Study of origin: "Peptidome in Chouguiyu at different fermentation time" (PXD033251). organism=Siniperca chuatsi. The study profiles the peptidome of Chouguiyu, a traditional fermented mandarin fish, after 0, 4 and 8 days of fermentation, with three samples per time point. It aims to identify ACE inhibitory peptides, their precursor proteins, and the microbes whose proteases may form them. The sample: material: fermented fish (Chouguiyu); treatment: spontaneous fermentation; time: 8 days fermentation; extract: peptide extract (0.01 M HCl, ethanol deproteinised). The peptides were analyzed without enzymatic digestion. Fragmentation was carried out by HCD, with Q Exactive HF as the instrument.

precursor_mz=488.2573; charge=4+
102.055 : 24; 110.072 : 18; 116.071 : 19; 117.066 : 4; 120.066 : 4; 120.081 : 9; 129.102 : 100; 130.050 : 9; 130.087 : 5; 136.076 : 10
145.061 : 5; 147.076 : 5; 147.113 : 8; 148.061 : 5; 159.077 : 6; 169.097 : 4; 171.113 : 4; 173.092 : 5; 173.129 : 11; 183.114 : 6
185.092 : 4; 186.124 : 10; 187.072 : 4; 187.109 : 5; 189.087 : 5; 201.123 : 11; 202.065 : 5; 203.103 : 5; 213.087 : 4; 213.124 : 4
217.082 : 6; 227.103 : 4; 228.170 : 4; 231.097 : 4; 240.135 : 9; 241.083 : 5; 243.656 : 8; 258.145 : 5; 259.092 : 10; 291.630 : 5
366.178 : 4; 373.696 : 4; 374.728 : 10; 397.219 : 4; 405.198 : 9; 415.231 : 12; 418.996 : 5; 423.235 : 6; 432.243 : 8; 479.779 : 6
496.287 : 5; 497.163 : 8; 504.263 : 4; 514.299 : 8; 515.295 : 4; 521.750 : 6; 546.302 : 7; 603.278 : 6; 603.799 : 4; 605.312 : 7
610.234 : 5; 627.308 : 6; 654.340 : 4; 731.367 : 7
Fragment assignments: y1 +E = 148.061, y3 +KE = 405.198, y3 2+ = 203.103, y4 +V = 504.263, y5 +T = 605.312, y10 2+ = 546.302, y12 2+ +TD = 654.340, b5 = 415.231, b6 +V = 514.299, y1-H2O = 130.050, y2-H2O = 259.092, b5-H2O = 397.219, b6-H2O = 496.287, immonium E = 102.055
Suggested sequence: GGKATVETDTGKTVTVKEE
How sure: 90%
Modified residues: none
Calculated monoisotopic mass: 1948.9953 Da
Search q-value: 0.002